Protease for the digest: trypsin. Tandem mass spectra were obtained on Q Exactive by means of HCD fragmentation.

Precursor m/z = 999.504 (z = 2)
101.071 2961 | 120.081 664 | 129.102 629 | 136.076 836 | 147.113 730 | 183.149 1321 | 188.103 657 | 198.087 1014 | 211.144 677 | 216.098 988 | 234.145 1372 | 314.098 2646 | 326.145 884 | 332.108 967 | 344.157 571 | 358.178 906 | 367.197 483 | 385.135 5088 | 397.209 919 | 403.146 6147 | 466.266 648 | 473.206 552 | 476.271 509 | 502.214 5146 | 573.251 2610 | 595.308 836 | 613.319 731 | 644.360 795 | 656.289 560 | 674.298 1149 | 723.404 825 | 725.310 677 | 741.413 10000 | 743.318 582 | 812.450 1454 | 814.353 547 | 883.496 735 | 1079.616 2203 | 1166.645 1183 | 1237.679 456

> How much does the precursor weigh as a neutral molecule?
Take the m/z, subtract 1.00728, multiply what remains by 2, and you get 1996.993 Da.

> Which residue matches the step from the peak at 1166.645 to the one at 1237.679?
Here the gap is 71.034, a match for alanine (A) with its residue mass of 71.037.

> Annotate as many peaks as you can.
y7 741.413 | b4 403.146 | b5 502.214 | b4-H2O 385.135 | b3-H2O 314.098 | b6 573.251 | y11 1079.616 | y8 812.450 | y12 1166.645 | b7 674.298 | b3 332.108 | internal-PPATVE 595.308 | y7-H2O 723.404 | y6 644.360 | y1 147.113 | internal-PPATV 466.266 | y1-H2O 129.102 | b8-H2O 743.318 | b7-H2O 656.289 | b9-H2O 814.353 | y4 476.271 | internal-PPAT 367.197 | y13 1237.679

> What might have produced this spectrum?
[Acetyl]-SDSAVATSASPVAAPPATVEK - very strong, 99%

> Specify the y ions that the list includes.
y1, y4, y6, y7, y8, y11, y12 and y13.

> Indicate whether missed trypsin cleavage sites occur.
It has none.

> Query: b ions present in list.
b3, b4, b5, b6 and b7.